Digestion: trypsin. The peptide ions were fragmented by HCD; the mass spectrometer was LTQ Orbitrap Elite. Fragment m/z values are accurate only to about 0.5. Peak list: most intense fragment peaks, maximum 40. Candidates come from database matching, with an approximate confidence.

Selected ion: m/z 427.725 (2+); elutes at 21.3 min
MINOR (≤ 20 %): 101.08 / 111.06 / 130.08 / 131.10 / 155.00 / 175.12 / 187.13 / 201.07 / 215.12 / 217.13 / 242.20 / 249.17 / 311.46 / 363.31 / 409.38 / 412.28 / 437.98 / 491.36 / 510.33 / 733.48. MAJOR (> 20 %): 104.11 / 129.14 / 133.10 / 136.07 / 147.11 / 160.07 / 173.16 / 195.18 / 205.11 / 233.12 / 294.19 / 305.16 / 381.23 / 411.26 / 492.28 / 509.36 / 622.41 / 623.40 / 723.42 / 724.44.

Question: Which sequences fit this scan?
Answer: MTIQSFK [very strong]

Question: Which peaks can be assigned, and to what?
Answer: 147.11: y(1) +K | 294.19: y(2) +F | 381.23: y(3) +S | 509.36: y(4) +Q | 622.41: y(5) +I | 723.42: y(6) +T | 233.12: b(2) +MT | 129.14: y(1)-H2O | 363.31: y(3)-H2O | 492.28: y(4)-NH3 | 215.12: b(2)-H2O | 205.11: a(2) | 510.33: y(4) iso1 | 623.40: y(5) iso1 | 724.44: y(6) iso1

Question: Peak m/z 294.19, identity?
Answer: The identity of the m/z 294.19 peak is y(2): the last 2 residues (FK), charge 1+.

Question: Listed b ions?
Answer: b2.

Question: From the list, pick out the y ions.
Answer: y1, y2, y3, y4, y5 and y6.

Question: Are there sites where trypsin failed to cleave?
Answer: None were missed.